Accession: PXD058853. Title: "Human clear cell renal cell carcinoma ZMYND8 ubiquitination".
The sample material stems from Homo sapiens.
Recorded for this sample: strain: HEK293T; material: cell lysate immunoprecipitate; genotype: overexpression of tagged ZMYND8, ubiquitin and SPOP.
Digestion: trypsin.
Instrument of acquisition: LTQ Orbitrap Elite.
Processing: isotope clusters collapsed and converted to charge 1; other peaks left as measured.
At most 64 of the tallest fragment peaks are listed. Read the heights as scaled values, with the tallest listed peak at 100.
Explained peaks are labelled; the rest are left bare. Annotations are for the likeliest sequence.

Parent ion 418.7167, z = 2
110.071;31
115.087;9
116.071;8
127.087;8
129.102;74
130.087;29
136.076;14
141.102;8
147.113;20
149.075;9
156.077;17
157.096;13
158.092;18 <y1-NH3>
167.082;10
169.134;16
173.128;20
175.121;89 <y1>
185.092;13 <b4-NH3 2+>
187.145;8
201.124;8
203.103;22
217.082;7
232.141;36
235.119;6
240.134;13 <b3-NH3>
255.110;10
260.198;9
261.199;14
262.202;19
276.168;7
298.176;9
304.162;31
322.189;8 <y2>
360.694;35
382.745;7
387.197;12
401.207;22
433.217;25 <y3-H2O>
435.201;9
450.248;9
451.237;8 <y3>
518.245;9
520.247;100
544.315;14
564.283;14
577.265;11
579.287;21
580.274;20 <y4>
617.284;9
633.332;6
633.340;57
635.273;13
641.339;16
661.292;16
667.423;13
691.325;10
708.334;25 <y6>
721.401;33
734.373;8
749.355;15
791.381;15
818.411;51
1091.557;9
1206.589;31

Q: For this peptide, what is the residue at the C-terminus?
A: R = arginine.

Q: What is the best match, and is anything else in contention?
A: KAGEEFR
Probability: 0.98